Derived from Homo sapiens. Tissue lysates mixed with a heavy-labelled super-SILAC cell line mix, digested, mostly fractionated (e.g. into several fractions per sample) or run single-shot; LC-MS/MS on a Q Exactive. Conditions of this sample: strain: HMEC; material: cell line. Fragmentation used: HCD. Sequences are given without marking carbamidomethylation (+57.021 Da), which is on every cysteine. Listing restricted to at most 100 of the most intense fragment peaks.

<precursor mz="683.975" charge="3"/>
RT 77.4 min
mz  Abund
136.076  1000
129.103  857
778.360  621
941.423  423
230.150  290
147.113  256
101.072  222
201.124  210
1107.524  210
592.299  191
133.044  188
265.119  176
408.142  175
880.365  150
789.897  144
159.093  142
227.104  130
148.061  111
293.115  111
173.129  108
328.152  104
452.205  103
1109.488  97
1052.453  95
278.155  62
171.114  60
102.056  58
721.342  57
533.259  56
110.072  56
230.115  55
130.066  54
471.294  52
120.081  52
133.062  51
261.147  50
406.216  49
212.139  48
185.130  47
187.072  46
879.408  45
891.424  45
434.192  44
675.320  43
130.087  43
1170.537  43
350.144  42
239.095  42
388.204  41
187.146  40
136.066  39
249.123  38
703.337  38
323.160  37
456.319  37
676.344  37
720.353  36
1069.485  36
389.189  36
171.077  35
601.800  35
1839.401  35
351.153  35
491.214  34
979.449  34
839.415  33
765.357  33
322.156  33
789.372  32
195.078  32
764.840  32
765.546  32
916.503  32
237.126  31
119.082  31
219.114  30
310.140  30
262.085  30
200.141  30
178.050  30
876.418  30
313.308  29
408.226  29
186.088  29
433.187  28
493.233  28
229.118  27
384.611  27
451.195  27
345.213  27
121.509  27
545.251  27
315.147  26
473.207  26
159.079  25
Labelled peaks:
y1 +K 147.113
y2 +M 278.155
y3 +Q 406.216
y4 +W 592.299
y5 +E 721.342
y6 +G 778.360
y7 +Y 941.423
y8 +Q 1069.485
y9 +T 1170.537
b2 +TK 230.150
b6 720.353
b8^2+ +CT 491.214
b9 +Q 1109.488
y1-H2O 129.103
y1-NH3 130.087
y3-H2O 388.204
y3-NH3 389.189
y8-NH3 1052.453
b2-H2O 212.139
b6-NH3 703.337
internal GE-CO 159.079
internal GE 187.072
internal PE 227.104
internal TQ 230.115
internal TY-CO 237.126
internal CT 262.085
internal TY 265.119
internal PET-H2O 310.140
internal WQ 315.147
internal PET 328.152
imm Q 101.072
imm E 102.056
imm C(cam) 133.044
imm Y 136.076
imm W 159.093
Peptide: TKPETYCTQYGEWQMK, 99%
Modified residues: only the fixed ones
Molecular formula: C90H132N22O29S2
Intensity explained: 64%
Stretches of unproven order: T1-K2, P3-Y6